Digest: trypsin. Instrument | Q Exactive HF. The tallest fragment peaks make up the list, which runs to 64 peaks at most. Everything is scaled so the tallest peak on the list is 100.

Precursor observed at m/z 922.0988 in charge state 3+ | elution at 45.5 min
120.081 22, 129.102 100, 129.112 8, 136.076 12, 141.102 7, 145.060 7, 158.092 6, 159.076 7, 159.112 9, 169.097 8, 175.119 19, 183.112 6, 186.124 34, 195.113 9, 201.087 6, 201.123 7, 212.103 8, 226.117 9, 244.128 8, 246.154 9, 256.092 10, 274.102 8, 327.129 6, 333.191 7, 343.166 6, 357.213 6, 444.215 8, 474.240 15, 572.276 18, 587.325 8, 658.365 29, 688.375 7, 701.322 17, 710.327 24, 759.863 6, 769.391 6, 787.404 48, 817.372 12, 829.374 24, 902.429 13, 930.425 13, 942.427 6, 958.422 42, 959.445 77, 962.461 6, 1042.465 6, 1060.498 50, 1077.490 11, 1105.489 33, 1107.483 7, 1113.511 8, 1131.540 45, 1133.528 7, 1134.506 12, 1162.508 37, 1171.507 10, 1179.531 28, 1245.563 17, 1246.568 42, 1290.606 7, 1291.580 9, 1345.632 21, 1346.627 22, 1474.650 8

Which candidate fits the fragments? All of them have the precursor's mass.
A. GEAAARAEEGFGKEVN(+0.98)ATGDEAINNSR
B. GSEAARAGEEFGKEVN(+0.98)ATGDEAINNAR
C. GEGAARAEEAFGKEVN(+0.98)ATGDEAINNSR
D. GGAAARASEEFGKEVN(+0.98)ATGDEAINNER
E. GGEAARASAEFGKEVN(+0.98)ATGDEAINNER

Answer: B

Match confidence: 99%
Assigned peaks: 120.08 [F immonium] | 129.11 [R immonium] | 145.06 [b2] | 158.09 [y1-NH3] | 159.08 [int. TG] | 175.12 [y1] | 186.12 [int. GK] | 201.09 [int. EA] | 246.15 [y2] | 256.09 [b3-H2O] | 274.10 [b3] | 327.13 [b4-H2O] | 333.19 [int. FGK] | 357.21 [int. KEV] | 474.24 [y4] | 572.28 [b6] | 587.33 [y5] | 658.37 [y6] | 701.32 [b14-H2O²⁺] | 710.33 [b14²⁺] | 759.86 [b15²⁺] | 769.39 [y7-H2O] | 787.40 [y7] | 817.37 [b16²⁺] | 829.37 [b9] | 902.43 [y8] | 930.43 [a10] | 942.43 [y9-NH3] | 958.42 [b10] | 959.45 [y9] | 1060.50 [y10] | 1077.49 [a11] | 1105.49 [b11] | 1131.54 [y11] | 1162.51 [b12] | 1246.57 [y12] | 1290.61 [b13] | 1345.63 [y13] | 1346.63 [y13+i]